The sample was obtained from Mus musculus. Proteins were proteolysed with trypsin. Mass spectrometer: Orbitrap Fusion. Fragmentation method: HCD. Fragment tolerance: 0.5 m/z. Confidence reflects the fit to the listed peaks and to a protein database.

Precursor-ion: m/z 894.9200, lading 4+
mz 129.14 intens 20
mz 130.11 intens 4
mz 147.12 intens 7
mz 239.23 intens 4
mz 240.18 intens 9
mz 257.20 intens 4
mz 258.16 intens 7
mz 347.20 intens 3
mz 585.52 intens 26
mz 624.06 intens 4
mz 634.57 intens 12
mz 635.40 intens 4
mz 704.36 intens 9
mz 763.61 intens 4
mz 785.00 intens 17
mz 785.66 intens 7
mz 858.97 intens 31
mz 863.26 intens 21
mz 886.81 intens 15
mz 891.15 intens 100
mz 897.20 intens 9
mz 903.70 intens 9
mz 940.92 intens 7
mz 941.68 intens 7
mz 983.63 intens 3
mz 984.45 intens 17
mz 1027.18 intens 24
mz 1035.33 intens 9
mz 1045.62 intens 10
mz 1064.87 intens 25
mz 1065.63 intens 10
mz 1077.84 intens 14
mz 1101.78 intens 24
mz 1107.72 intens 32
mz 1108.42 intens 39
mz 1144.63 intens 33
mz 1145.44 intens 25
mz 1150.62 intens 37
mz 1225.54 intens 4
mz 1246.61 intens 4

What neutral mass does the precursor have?
Mass (neutral) 3575.651 Da, computed as (m/z − 1.00728) × 4.

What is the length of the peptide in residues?
A total of 29 residues.

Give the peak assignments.
- y1-H2O or b2++, 129.14
- y1, 147.12
- b2-H2O, 239.23
- b2-NH3, 240.18
- b2, 257.20
- y2-H2O, 258.16
- y3, 347.20
- y10++, 634.57
- y17+++, 704.36
- y12++, 763.61
- y19+++, 785.00
- b15++ or y22-H2O+++, 897.20
- y23+++, 940.92
- y26+++, 1064.87
- b26+++, 1077.84
- y27+++, 1107.72
- y28+++, 1150.62
- b10, 1225.54

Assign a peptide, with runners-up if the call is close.
KQELEEICHDLEARVEEEEERCQYLQAEK (99%)

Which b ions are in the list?
b2, b10 and b26.

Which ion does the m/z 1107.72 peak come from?
It is y27+++ at m/z 1107.72: the last 27 residues (ELEEICHDLEARVEEEEERCQYLQAEK), charge 3+.